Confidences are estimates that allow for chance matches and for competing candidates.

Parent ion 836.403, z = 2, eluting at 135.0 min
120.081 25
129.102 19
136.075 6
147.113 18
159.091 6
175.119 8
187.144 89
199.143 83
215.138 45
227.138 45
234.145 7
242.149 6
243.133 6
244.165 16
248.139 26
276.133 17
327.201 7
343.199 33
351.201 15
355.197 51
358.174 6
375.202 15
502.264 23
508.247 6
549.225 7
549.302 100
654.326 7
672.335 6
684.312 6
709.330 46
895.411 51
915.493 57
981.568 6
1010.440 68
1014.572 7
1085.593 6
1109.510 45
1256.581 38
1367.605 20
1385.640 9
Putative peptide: TSVQFVDWC(cam)PTGFK
Chance of being right: 90%
Elemental formula: C77H110N18O22S; Monoisotopic mass: 1670.7763 Da; Intensity explained: 49%; Bonds covered: 8 of 13; Source protein: Tubulin alpha chain-like 3 (Tubal3, Q3UX10); Residues: 346-359; Measured neutral mass: 1670.791 Da; Residues the ladder does not order: T1-Q4, P10-T11, G12-F13
Matched peaks:
147.113,y1 +K
351.201,y3 +GF
549.302,y5 +PT
709.330,y6 +C(cam)
895.411,y7 +W
1010.440,y8 +D
1109.510,y9 +V
1256.581,y10 +F
129.102,y1-H2O
1367.605,y11-NH3
684.312,y11-NH3^2+
248.139,internal QF-CO
276.133,internal QF
375.202,internal VQF
120.081,imm(F)
159.091,imm(W)

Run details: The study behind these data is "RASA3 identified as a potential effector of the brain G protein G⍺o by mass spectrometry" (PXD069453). The sample analysed here came from Mus musculus. The study asks whether activated Gαo directly binds effector proteins in the brain. Gαo complexes were immunopurified from mouse brain lysates pretreated with GDP or GTPγS, with control IgG immunoprecipitations as negative controls, in triplicate, and analysed by LC-MS/MS to find proteins enriched with active Gαo. Peptides were generated by digestion with trypsin. Instrument used: Q Exactive Plus. Fragmentation used: HCD.